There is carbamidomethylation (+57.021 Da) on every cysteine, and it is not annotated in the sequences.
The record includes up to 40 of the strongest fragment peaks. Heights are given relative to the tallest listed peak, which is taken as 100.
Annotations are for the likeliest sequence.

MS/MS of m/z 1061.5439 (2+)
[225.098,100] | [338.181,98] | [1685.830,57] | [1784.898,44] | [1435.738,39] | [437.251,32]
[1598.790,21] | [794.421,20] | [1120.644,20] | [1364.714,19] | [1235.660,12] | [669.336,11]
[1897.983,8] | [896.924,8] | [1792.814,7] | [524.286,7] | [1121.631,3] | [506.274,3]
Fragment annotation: 1120.644 is y(10), 1235.660 is y(11) +D, 1364.714 is y(12) +E, 1435.738 is y(13) +A, 1598.790 is y(14) +Y, 1685.830 is y(15) +S, 1784.898 is y(16) +V, 1897.983 is y(17) +I, 225.098 is b(2) +SH, 338.181 is b(3) +I, 437.251 is b(4) +V, 524.286 is b(5) +S, 506.274 is b(5)-H2O, 669.336 is b(6)-H2O
Candidate: SHIVSYAEDGALLTELFTR
Match confidence: 90%
Modifications: none
Molecular formula: C95H148N24O31
Calculated mass: 2121.0742 Da
Precursor error: -0.5 ppm
Bond coverage: 8 of 18
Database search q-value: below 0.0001
From protein: Amino-acid acetyltransferase (argA, P0A0Z9)
Observed mass: 2121.073 Da

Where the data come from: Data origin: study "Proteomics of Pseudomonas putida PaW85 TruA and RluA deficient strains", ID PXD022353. The analysed material came from Pseudomonas putida KT2440. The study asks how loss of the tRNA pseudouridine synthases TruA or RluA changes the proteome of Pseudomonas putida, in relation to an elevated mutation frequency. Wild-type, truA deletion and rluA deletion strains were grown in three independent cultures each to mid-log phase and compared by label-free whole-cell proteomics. Sample details: strain: PaW85 (KT2440 isogenic); material: whole cells; genotype: rluA deletion; medium: M9 glucose + casamino acids; time: mid-log phase. Proteins were proteolysed with trypsin. The instrument used was LTQ Orbitrap XL.